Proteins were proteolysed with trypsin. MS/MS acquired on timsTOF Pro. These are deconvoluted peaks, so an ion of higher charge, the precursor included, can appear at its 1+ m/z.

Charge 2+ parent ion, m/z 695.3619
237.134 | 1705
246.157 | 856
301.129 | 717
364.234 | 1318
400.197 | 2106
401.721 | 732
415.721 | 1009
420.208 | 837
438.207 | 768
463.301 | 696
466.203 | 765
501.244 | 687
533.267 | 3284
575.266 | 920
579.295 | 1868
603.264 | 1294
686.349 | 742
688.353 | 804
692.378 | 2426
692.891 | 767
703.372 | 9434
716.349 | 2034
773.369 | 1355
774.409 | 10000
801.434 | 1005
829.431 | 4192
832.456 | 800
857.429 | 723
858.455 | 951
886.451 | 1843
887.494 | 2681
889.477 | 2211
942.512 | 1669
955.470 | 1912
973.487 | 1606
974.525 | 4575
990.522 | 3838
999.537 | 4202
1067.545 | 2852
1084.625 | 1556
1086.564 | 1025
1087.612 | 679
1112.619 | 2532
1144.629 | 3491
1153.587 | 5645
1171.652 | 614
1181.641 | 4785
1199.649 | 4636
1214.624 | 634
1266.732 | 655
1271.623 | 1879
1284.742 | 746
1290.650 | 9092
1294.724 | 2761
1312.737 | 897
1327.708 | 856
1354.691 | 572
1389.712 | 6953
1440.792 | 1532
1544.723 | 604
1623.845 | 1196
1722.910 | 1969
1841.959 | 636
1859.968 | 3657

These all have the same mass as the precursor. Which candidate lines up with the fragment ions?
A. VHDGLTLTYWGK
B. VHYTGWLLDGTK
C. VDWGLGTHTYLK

The answer is VHYTGWLLDGTK, option B.

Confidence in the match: secure, 99%
Ions assigned: b2 (237.134); b3 (400.197); y4 (420.208); b4 (501.244); precursor-H2O 2+ (686.349); a7 (829.431); y7 (832.456); b7 (857.429); y8 (889.477); y9 (990.522); y10 (1153.587); y11 (1290.650); precursor (1389.712)